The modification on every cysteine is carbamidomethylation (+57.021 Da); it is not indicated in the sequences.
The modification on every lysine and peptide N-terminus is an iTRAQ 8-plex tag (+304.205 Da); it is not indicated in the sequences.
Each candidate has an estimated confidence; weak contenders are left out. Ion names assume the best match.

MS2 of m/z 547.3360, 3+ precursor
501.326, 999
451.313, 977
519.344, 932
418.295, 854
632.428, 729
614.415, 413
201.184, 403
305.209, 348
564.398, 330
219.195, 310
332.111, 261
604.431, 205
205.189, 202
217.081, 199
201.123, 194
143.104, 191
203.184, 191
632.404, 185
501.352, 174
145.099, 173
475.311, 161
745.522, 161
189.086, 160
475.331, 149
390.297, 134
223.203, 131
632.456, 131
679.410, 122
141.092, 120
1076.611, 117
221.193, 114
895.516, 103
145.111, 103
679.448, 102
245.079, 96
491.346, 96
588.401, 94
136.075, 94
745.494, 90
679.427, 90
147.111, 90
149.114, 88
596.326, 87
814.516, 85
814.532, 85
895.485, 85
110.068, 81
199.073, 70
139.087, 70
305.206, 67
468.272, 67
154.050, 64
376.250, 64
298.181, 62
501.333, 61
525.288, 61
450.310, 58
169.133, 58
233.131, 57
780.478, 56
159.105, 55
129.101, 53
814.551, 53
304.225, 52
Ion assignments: 451.313 y1, 519.344 b2, 418.295 b1, 632.428 b3, 614.415 b3-H2O, 305.209 intact tag, 564.398 y2, 332.111 int(SED), 604.431 a3, 217.081 int(SE), 201.123 int(IS), 189.086 int(SE-CO), 390.297 a1, 1076.611 b7, 491.346 a2, 679.427 y3, 814.532 b5-H2O, 501.333 b2-H2O
Ranked matches: {"LTLISEDIK": 0.99}
Mods: only the fixed ones | Formula: C60[13C]14H130N16[15N]2O22 | Protein: Tyrosine-protein phosphatase non-receptor type (PTPN1, A0ABI7ZI89) | Location: 123-131 | Organism: Felis catus | Neutral mass: 1638.986 Da | Residues the ladder does not order: I4-E6

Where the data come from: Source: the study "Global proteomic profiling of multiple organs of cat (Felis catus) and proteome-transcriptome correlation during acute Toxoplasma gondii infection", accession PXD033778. Species sampled: Felis catus. Sample conditions: time: 7 days post-infection. Proteolysis was carried out with trypsin. The instrument used was TripleTOF 5600.